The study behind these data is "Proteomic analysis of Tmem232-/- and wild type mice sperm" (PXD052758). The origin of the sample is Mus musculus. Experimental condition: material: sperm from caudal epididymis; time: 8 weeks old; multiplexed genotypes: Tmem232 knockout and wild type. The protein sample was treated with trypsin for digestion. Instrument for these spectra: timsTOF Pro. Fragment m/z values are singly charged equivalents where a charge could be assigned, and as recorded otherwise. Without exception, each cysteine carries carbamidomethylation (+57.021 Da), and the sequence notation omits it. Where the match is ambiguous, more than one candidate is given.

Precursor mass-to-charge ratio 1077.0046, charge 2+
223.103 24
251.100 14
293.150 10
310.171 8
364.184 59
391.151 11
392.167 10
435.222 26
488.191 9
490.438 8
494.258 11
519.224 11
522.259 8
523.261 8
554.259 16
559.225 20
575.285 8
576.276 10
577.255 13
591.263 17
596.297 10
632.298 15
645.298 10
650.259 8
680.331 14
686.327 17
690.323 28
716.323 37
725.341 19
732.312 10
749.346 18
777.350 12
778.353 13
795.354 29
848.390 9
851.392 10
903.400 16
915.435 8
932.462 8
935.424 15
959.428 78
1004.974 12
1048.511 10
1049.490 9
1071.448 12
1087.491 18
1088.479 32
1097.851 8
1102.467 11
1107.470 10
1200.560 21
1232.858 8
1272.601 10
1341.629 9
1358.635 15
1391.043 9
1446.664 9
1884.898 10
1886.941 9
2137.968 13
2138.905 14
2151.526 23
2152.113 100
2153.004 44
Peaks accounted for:
* 310.17 = y2 +YK
* 716.32 = y5 +YNE
* 959.43 = y7 +GW
* 1087.49 = y8 +Q
* 1200.56 = y9 +I
* 1358.64 = y11 +SA
* 251.10 = b2 +SY
* 364.18 = b3 +L
* 435.22 = b4 +A
* 522.26 = b5 +S
* 795.35 = b7 +WS
* 293.15 = y2-17
* 1341.63 = y11-17
* 851.39 = y14-17^2+
* 1884.90 = y16-18
* 690.32 = b6-18
* 777.35 = b7-18
* 935.42 = b9-18
* 1048.51 = b10-18
* 494.26 = a5
ID: SYLASWSSAIQGWYNEYK, probability 0.99
Elemental formula: C101H137N23O30
Calculated mass: 2151.9902 Da
Mass error: +2.1 ppm
Explained intensity: 39%
Backbone bonds with an ion: 10 of 17
From protein: Cysteine-rich secretory protein 1 (Crisp1, Q03401)
Precursor neutral mass: 2151.995 Da
Termini: one end was not made by the enzyme
Order taken from the database: S1-Y2, W6-S7, S8-A9, G12-W13, Y14-E16, Y17-K18